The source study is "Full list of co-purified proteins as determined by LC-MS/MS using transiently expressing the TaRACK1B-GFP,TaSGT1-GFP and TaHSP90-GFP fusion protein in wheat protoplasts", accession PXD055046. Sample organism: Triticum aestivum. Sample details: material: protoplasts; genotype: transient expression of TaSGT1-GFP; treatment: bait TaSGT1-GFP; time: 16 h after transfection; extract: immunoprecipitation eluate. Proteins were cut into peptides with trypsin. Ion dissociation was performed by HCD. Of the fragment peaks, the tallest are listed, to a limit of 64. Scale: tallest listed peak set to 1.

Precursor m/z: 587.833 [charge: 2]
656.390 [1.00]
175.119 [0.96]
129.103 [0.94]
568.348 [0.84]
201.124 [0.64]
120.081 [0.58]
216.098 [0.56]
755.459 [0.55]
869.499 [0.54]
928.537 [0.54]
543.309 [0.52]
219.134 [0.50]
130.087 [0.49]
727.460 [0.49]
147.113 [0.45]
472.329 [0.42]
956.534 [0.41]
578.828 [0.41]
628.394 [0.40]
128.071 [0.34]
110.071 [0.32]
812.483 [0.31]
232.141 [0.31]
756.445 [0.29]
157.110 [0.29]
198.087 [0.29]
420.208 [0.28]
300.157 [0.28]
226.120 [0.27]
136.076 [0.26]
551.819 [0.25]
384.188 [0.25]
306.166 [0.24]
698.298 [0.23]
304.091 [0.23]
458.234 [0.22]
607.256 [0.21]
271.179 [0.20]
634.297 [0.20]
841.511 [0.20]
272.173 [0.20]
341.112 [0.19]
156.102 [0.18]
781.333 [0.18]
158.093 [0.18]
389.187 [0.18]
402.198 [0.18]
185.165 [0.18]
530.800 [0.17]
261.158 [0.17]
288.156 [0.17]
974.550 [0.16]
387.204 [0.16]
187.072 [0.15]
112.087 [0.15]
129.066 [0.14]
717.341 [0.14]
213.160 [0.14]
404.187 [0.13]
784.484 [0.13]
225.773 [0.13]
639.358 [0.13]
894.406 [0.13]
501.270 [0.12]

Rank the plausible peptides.
SLQITLVGGSIS, 99%

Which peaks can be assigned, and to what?
201.12,b2
219.13,y2
288.16,y3-H2O
306.17,y3
402.20,y5-H2O
420.21,y5
501.27,y6-H2O
543.31,b5
578.83,prec-H2O^2+
639.36,b6-NH3
656.39,b6
755.46,b7
784.48,a8
812.48,b8
841.51,a9
869.50,b9
928.54,a10
956.53,b10
974.55,y10

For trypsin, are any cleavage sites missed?
It has none.

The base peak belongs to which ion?
The peak at m/z 656.390 is assigned to b6, which represents the first 6 residues (SLQITL), charge 1+.